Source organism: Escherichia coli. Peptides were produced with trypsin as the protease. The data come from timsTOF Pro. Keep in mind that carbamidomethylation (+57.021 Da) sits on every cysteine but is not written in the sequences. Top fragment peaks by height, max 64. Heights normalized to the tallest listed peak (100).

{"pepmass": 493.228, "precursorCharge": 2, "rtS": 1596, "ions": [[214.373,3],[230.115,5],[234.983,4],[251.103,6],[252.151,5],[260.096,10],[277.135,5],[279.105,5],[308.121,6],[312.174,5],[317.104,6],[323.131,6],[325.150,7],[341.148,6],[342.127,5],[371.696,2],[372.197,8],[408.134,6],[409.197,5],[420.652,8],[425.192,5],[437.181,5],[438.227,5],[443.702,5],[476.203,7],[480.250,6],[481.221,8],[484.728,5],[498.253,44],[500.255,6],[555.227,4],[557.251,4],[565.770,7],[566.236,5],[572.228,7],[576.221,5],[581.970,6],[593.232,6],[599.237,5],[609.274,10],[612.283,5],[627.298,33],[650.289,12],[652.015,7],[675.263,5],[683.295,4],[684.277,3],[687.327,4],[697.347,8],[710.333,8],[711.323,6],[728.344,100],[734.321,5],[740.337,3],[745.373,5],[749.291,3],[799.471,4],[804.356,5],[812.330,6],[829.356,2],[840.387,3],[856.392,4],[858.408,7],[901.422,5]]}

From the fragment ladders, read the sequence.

The precursor m/z of 493.228 at charge 2+ translates to a neutral mass of 984.441 Da.

Series: y; read from: C-terminus; start: water plus a proton (19.018):
y2 312.174: +293.156 = a gap consistent with H + R
y3 498.253: +186.079 = W
y4 627.298: +129.045 = E
y5 728.344: +101.046 = T
y6 856.392: +128.048 = Q
Intact peptide (MH+) less the final y ion: 129.06 = E

Reading, N- to C-terminus: EQTEW<293.156> (unresolved stretches are given as masses).

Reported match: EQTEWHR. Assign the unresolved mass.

293.156 Da is HR, whose residues add up to 293.160.
Total: 984.441 Da calculated, 984.441 Da from the precursor.

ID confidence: 0.99
Interpreted peaks: 312.174 is y2 +HR | 498.253 is y3 +W | 627.298 is y4 +E | 728.344 is y5 +T | 856.392 is y6 +Q | 481.221 is y3-NH3 | 609.274 is y4-H2O | 710.333 is y5-H2O | 711.323 is y5-NH3 | 341.148 is b3-H2O | 342.127 is b3-NH3 | 230.115 is a2